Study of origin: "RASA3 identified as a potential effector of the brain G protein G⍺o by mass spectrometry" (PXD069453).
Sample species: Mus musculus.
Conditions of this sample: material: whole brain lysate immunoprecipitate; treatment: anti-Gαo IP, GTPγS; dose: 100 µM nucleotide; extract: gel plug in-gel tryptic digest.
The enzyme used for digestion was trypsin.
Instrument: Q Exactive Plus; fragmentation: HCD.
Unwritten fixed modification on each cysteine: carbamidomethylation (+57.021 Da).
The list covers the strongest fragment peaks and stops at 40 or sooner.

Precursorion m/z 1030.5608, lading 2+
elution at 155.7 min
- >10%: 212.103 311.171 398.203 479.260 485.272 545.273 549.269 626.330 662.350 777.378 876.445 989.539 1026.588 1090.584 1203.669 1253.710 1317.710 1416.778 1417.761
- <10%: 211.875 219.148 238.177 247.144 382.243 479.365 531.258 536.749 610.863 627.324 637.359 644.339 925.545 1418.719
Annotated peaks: internal-PN (212.103), a2+ (219.148), b2+ (247.144), internal-PNV (311.171), internal-SPNV (398.203), y5-CH4SO+ (485.272), y5-H2O+ (531.258), b5+ (545.273), y5+ (549.269), b6-H2O+ (626.330), b6+ (644.339), y6+ (662.350), y7+ (777.378), y8+ (876.445), y9+ (989.539), y10-CH4SO+ (1026.588), y10+ (1090.584), y11+ (1203.669), y12-CH4SO+ (1253.710), y12+ (1317.710), y13+ (1416.778)
Candidate: VFSPNVVNLTLVDLPGM[Oxidation]TK 99%
Modified residues: oxidation on M17 | Formula: C93H154N22O28S | Mass error: +2.3 ppm | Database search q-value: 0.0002 | Residues whose order the peaks leave open: V1-F2, S3-N5, P15-K19